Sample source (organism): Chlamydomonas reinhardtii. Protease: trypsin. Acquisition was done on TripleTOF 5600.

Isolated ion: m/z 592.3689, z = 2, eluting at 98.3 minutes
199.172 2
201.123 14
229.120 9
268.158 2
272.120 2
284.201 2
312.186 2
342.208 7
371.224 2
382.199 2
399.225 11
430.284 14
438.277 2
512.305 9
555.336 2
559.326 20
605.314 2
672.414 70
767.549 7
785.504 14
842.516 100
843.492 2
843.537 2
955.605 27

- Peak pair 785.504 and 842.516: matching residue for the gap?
  The spacing of 57.012 matches glycine (G), whose residue mass is 57.021.

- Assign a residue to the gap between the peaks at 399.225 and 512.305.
  The residue mass of leucine or isoleucine (L/I) is 113.084, which matches the gap of 113.080.

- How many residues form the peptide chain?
  11 residues in total.

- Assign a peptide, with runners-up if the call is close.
  DIIGILEAAIR
Posterior probability: 0.99

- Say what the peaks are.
  201.123 = a2+; 229.120 = b2+; 284.201 = IIG internal; 342.208 = b3+; 399.225 = b4+; 430.284 = y4+; 512.305 = b5+; 559.326 = y5+; 672.414 = y6+; 785.504 = y7+; 842.516 = y8+; 955.605 = y9+

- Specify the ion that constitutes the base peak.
  At m/z 842.516 the ion is y8+, which denotes the last 8 residues (GILEAAIR), charge 1+.

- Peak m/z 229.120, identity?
  Identity of m/z 229.120: b2+ - the first 2 residues (DI), charge 1+.

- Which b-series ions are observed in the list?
  b2, b3, b4 and b5.